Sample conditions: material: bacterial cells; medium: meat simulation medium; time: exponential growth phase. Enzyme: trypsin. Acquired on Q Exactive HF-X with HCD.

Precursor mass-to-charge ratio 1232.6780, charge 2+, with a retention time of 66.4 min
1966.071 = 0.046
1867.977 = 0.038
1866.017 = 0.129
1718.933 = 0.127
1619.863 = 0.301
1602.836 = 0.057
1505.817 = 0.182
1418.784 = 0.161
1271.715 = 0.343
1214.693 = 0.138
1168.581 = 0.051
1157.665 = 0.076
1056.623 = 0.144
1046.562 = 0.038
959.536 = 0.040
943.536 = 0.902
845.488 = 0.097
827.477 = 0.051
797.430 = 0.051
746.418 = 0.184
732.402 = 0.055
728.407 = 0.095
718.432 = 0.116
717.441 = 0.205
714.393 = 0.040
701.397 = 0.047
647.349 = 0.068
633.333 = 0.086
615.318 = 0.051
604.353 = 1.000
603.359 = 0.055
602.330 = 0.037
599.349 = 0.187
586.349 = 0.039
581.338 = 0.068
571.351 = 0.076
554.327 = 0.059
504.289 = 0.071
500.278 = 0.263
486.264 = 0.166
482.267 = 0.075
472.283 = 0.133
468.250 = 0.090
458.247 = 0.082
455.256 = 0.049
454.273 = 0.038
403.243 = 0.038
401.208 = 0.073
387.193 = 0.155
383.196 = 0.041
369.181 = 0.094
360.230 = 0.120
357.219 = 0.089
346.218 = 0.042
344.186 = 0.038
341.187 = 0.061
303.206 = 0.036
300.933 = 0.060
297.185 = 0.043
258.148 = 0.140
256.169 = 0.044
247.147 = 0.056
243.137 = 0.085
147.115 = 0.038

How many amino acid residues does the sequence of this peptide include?
Its length is 24 residues.

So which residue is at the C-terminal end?
K, that is, lysine.

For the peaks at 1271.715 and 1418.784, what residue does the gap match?
That is a gap of 147.069, so it matches phenylalanine (F) (residue mass 147.068).

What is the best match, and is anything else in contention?
IETGVVFVNSFGGTLPELPFGGVK
ID confidence: near certain

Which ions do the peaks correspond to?
y1 (147.115) | b2 (243.137) | int. VF (247.147) | int. GVV (256.169) | int. TGV (258.148) | y3 (303.206) | b3 (344.186) | int. VVF (346.218) | int. TGVV (357.219) | y4 (360.230) | b4-H2O (383.196) | int. ETGV (387.193) | b4 (401.208) | int. PFGGV (458.247) | a5 (472.283) | b5-H2O (482.267) | b5 (500.278) | a6 (571.351) | b6-H2O (581.338) | b6 (599.349) | y6 (604.353) | y7 (717.441) | b7-H2O (728.407) | b7 (746.418) | b8-H2O (827.477) | b8 (845.488) | y9 (943.536) | b9 (959.536) | b10 (1046.562) | y10 (1056.623) | y11 (1157.665) | y12 (1214.693) | y13 (1271.715) | y14 (1418.784) | y15 (1505.817) | y16-NH3 (1602.836) | y16 (1619.863) | y17 (1718.933) | y18 (1866.017)

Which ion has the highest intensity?
m/z 604.353 is identified as y6, representing the last 6 residues (PFGGVK), charge 1+.

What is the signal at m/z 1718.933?
At m/z 1718.933: y17, corresponding to the last 17 residues (VNSFGGTLPELPFGGVK), charge 1+.

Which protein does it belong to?
NAD-dependent succinate-semialdehyde dehydrogenase (KII88_02970, A0AB35FXT2, Leuconostoc gelidum), residues 406 to 429; the same sequence is also encoded elsewhere (other genes: 2).